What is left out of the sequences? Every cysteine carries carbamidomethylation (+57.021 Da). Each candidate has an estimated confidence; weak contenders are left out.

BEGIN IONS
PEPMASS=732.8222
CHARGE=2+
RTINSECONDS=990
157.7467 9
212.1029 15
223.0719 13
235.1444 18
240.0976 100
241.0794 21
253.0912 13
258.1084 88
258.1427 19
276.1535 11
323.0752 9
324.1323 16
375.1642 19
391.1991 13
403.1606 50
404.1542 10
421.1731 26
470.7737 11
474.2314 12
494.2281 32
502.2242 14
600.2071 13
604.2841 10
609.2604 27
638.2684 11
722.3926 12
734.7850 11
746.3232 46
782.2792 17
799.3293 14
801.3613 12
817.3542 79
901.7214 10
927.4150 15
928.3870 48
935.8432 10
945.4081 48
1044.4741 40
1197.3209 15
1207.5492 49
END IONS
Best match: EQYVQAHDSMEK (99%)
Mods: none | Molecular formula: C61H93N17O23S | Precursor error: -3.6 ppm | Bond coverage: 8 of 11 | Precursor neutral mass: 1463.630 Da | Order not shown by the fragments: E1-Q2, S9-M10, E11-K12
Identified fragments: 276.1535 y2 | 494.2281 y4 | 609.2604 y5 | 746.3232 y6 | 817.3542 y7 | 945.4081 y8 | 1044.4741 y9 | 1207.5492 y10 | 604.2841 y10^2+ | 258.1084 b2 | 421.1731 b3 | 258.1427 y2-18 | 799.3293 y7-18 | 927.4150 y8-18 | 928.3870 y8-17 | 240.0976 b2-18 | 241.0794 b2-17 | 403.1606 b3-18 | 502.2242 b4-18 | 324.1323 int AHD | 391.1991 int QYV

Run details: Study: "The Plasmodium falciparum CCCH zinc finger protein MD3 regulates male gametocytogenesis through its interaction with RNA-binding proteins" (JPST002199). The sample: organism: Plasmodium falciparum. Proteolytic enzyme: trypsin. Frag. method: HCD.